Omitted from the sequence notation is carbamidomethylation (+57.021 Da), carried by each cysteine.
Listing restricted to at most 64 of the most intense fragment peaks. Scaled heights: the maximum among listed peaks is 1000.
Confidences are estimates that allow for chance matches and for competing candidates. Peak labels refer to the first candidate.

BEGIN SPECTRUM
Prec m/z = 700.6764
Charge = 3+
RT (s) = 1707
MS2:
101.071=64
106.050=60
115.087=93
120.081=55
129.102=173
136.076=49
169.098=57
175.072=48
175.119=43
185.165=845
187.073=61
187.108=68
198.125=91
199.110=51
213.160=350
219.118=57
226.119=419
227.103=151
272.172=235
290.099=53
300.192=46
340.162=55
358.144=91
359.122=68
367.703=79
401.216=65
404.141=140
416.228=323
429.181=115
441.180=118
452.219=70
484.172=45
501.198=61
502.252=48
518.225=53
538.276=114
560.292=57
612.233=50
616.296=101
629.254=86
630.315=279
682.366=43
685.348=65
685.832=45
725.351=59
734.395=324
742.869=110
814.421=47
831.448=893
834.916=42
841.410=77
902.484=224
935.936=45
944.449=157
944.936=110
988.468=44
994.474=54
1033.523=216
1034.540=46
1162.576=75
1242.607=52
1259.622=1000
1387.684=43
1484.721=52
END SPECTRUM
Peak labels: 101.071 immonium Q | 169.098 int AP | 175.072 int SS | 175.119 y1+ | 185.165 a2+ | 187.108 int VS | 198.125 int PQ-CO | 199.110 int PE-CO | 213.160 b2+ | 226.119 int PQ | 227.103 int PE | 272.172 y2+ | 290.099 int SSD | 300.192 b3+ | 340.162 int NPQ | 358.144 int PEM | 367.703 y6++ | 401.216 y3+ | 404.141 int SSDN | 416.228 y7++ | 429.181 int PEMA | 502.252 b5+ | 538.276 y4+ | 616.296 b6+ | 630.315 y11++ | 685.348 y12-H2O++ | 685.832 y12-NH3++ | 734.395 y6+ | 742.869 y13++ | 814.421 y7-NH3+ | 831.448 y7+ | 841.410 b8+ | 902.484 y8+ | 935.936 y17-NH3++ | 944.449 y17++ | 1033.523 y9+ | 1162.576 y10+ | 1242.607 y11-NH3+ | 1259.622 y11+ | 1387.684 y12+ | 1484.721 y13+
Interpretation: LVSSDNPQPEMAPPVHEPR
Reliability: 99%
Other contenders: none
Modifications: none
Molecular formula: C90H142N26O30S
Calculated monoisotopic mass: 2099.0106 Da
Source protein: Segment polarity protein dishevelled homolog DVL-2 (DVL2, O14641)
Location: 89-107

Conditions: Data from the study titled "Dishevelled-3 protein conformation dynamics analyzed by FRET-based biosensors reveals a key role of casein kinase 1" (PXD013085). The biological source of the sample is Homo sapiens. Experimental condition: strain: HEK293; material: immunoprecipitated FLAG-DVL3 gel band from cells; genotype: FLAG-DVL3 overexpression; extract: in-gel trypsin/chymotrypsin digest, unenriched; method: nanoLC-MS/MS DDA HCD, 65 min gradient. For digestion, trypsin was used. For these spectra the fragmentation method was HCD.